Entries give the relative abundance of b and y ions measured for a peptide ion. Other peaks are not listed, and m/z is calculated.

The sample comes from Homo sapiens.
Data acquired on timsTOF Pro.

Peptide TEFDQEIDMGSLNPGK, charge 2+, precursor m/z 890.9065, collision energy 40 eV
peak_mz = 750.29 intensity = 100 ion = b6 / peak_mz = 672.37 intensity = 88 ion = y7 / peak_mz = 301.19 intensity = 70 ion = y3 / peak_mz = 415.23 intensity = 64 ion = y4 / peak_mz = 803.41 intensity = 59 ion = y8 /
peak_mz = 1031.52 intensity = 54 ion = y10 / peak_mz = 378.17 intensity = 53 ion = b3 / peak_mz = 615.35 intensity = 47 ion = y6 / peak_mz = 204.13 intensity = 46 ion = y2 / peak_mz = 493.19 intensity = 42 ion = b4 /
peak_mz = 231.10 intensity = 41 ion = b2 / peak_mz = 1403.65 intensity = 40 ion = y13 / peak_mz = 621.25 intensity = 39 ion = b5 / peak_mz = 1480.63 intensity = 36 ion = b13 / peak_mz = 863.38 intensity = 33 ion = b7 /
peak_mz = 918.43 intensity = 29 ion = y9 / peak_mz = 1288.62 intensity = 28 ion = y12 / peak_mz = 1160.56 intensity = 27 ion = y11 / peak_mz = 1366.58 intensity = 26 ion = b12 / peak_mz = 528.31 intensity = 25 ion = y5 /
peak_mz = 978.41 intensity = 22 ion = b8 / peak_mz = 1109.45 intensity = 20 ion = b9 / peak_mz = 1253.50 intensity = 18 ion = b11

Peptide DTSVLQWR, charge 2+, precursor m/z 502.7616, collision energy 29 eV
peak_mz = 788.44 intensity = 100 ion = y6 / peak_mz = 701.41 intensity = 90 ion = y5 / peak_mz = 602.34 intensity = 81 ion = y4 / peak_mz = 361.20 intensity = 54 ion = y2 / peak_mz = 489.26 intensity = 51 ion = y3

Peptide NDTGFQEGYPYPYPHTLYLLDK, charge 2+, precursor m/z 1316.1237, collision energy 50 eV
peak_mz = 375.22 intensity = 100 ion = y3 / peak_mz = 1099.61 intensity = 74 ion = y9 / peak_mz = 651.37 intensity = 65 ion = y5 / peak_mz = 1012.40 intensity = 53 ion = b9 / peak_mz = 663.27 intensity = 48 ion = b6 /
peak_mz = 1359.73 intensity = 46 ion = y11 / peak_mz = 1619.85 intensity = 27 ion = y13

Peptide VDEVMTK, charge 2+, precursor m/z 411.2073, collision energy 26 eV
peak_mz = 722.34 intensity = 100 ion = y6 / peak_mz = 248.16 intensity = 61 ion = y2 / peak_mz = 379.20 intensity = 59 ion = y3 / peak_mz = 344.15 intensity = 53 ion = b3 / peak_mz = 478.27 intensity = 52 ion = y4 /
peak_mz = 607.31 intensity = 45 ion = y5